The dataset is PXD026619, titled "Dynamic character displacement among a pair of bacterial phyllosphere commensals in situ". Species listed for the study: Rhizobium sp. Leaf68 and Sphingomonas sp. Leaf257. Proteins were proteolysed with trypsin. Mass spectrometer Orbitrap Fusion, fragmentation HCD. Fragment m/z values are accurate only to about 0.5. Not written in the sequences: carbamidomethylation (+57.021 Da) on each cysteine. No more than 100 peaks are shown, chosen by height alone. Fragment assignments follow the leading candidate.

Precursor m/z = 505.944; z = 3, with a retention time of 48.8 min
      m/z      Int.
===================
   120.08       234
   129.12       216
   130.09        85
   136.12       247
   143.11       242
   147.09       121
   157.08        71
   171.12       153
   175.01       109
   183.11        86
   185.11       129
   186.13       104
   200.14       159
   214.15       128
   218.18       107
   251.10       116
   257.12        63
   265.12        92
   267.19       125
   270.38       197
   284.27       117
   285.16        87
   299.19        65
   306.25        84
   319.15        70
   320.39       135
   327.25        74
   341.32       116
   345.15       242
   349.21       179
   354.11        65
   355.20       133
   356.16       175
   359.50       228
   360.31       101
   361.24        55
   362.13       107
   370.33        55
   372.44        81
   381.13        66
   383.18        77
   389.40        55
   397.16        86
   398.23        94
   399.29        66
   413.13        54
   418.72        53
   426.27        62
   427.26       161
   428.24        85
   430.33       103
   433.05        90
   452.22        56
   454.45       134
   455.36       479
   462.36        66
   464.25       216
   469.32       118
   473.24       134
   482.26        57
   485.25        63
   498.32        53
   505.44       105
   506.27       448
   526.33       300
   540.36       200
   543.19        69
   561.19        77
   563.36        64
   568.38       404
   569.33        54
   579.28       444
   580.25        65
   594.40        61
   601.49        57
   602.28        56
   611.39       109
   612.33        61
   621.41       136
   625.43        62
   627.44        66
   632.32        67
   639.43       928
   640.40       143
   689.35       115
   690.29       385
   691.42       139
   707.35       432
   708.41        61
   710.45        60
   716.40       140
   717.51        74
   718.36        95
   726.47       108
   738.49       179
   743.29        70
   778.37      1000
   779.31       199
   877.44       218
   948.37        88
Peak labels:
- 147.09: y1 +K
- 218.18: y2 +A
- 349.21: y3 +M
- 464.25: y4 +D
- 579.28: y5 +D
- 707.35: y6 +Q
- 778.37: y7 +A
- 877.44: y8 +V
- 948.37: y9 +A
- 143.11: b3(2+) +GKV
- 356.16: b4 +A
- 455.36: b5 +V
- 568.38: b6 +I
- 639.43: b7 +A
- 320.39: b7(2+)
- 738.49: b8 +V
- 469.32: b10(2+) +AQ
- 129.12: y1-H2O
- 200.14: y2-H2O
- 689.35: y6-H2O
- 690.29: y6-NH3
- 267.19: b3-H2O
- 621.41: b7-H2O
- 569.33: b6+i
- 580.25: y5+i
- 640.40: b7+i
- 691.42: y6-NH3+i
- 708.41: y6+i
- 779.31: y7+i
Hits:
  GKVAVIAVAQDDMAK [firm, 99%]
PTMs: none; Molecular formula: C65H114N18O21S; Calculated monoisotopic mass: 1514.8127 Da; Explained intensity: 49%; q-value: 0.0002; Precursor neutral mass: 1514.810 Da; Order not fixed by the main ion series: G1-V3